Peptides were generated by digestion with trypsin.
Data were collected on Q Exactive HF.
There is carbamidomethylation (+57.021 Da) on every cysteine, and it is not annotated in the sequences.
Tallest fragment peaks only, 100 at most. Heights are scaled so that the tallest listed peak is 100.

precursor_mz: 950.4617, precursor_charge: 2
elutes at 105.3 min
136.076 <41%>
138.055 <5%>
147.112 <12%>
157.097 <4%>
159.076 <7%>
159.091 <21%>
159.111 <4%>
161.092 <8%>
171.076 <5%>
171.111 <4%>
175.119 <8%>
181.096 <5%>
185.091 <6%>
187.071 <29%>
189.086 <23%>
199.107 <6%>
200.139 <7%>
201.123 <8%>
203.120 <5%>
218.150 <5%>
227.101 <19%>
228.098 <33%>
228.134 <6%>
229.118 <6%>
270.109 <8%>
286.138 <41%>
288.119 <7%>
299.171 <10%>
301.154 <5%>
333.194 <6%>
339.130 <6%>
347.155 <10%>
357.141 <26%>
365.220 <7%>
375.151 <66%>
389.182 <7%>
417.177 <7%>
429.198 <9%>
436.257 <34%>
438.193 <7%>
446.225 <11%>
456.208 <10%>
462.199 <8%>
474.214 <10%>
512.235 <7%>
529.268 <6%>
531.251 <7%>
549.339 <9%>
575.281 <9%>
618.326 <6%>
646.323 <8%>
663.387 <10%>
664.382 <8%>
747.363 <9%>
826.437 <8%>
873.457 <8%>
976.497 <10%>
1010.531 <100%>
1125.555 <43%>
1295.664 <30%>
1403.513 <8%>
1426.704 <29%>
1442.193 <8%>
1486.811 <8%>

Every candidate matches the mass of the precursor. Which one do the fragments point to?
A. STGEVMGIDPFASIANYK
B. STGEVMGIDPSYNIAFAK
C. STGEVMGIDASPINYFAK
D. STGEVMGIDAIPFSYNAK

B. Matching the b and y ions to the spectrum gives 8 for A, 14 for B, 10 for C and 9 for D.

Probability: 0.99
Assigned peaks: imm(Y) 136.08, y1 147.11, PS-CO internal 157.10, TG internal 159.08, a2 161.09, b2-H2O 171.08, GI internal 171.11, PS internal 185.09, GE internal 187.07, b2 189.09, y2-H2O 200.14, y2-NH3 201.12, y2 218.15, b3-H2O 228.10, NI internal 228.13, EV internal 229.12, TGE-H2O internal 270.11, GEV internal 286.14, TGE internal 288.12, NIA internal 299.17, a4 347.16, b4-H2O 357.14, y3 365.22, b4 375.15, GEVM internal 417.18, y4 436.26, a5 446.23, b5-H2O 456.21, PSYN internal 462.20, b5 474.21, y5 549.34, PSYNI internal 575.28, PSYNIA internal 646.32, y6 663.39, y7 826.44, y9 1010.53, y10 1125.56, y12 1295.66, y13 1426.70